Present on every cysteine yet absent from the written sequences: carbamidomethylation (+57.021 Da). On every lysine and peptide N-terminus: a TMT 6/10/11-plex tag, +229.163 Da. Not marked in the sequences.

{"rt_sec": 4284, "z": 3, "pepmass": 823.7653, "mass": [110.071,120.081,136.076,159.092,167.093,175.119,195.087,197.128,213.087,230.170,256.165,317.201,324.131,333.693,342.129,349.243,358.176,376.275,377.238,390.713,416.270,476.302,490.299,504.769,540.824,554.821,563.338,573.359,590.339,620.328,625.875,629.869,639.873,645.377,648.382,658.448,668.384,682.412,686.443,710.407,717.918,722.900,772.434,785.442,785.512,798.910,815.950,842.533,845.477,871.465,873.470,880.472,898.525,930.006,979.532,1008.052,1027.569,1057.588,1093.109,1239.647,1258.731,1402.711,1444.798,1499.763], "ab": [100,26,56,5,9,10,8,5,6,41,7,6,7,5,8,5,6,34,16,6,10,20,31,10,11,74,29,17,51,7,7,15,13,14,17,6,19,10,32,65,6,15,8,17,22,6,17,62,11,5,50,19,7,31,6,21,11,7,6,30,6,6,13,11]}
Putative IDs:
#1 SVFFYPPYPDEIHGVFAVR: firm
Chemical formula: C118[13C]4H170N25[15N]O29; Bond coverage: 13 of 18; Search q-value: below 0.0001; Taxon: Mus musculus; Observed mass: 2468.274 Da; Stretches of unproven order: P9-D10, G14-V18
Peaks accounted for:
ion	m/z
y1	175.119
y6	648.382
y7	785.442
y8	898.525
y9	1027.569
y11	1239.647
y11++	620.328
y12	1402.711
y13	1499.763
y14++	798.910
b1	317.201
b2	416.270
b3	563.338
b4	710.407
b5	873.470
a4	682.412
a5	845.477
int. PDE	342.129
int. YPP	358.176
immonium H	110.071
immonium F	120.081
immonium Y	136.076
intact tag	230.170

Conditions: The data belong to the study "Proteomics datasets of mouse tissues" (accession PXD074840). Species sampled: Mus musculus. Tissue lysis in RIPA, acetone precipitation, trypsin digestion, TMT11plex labelling, ZIC-HILIC glycopeptide enrichment; Vanquish Neo nanoLC, Orbitrap Exploris 240, DDA stepped HCD. Recorded for this sample: strain: C57BL/6N; sex: male and female mixed in TMT set. Protease for the digest: trypsin. These are HCD spectra acquired on Orbitrap Exploris 240.